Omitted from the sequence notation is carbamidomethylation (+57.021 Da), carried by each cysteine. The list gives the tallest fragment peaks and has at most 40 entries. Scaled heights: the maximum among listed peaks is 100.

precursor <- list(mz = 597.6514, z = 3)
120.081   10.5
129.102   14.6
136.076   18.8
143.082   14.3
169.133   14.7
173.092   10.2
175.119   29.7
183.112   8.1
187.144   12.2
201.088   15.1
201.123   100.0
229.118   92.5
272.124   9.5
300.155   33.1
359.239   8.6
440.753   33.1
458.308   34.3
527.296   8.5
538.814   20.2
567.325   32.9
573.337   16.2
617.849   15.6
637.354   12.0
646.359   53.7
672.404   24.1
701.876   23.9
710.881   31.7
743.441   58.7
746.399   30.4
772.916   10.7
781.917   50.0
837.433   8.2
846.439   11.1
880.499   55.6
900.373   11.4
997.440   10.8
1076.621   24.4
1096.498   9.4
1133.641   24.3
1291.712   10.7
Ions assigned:
201.123  a2
229.118  b2
743.441  y7
880.499  y8
646.359  y13^2
781.917  y16^2
458.308  y4
300.155  b3
440.753  y8^2
567.325  y11^2
710.881  y14^2
746.399  y15^2
175.119  y1
1076.621  y10
1133.641  y11
672.404  y6
701.876  y14-H2O^2
538.814  y10^2
573.337  y5
617.849  y12^2
201.088  internal EA
143.082  internal AA
637.354  y13-H2O^2
846.439  y17^2
772.916  y16-H2O^2
1291.712  y13
173.092  internal EA-CO
272.124  internal EAA
359.239  y3
837.433  y17-H2O^2
ID: VEAAEGTGPVHAVDVALR
Estimated probability: 99%
Chemical formula: C77H127N23O26
Intensity explained: 88%
Order not fixed by the main ion series: P9-V10, A16-L17

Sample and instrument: Sample conditions: organism: Metallosphaera javensis and Candidatus Micrarchaeota ARM-1; material: whole cells; treatment: co-culture with symbiont ARM-1. Proteolysis: trypsin. Precursors were fragmented using HCD; instrument: Orbitrap Exploris 480.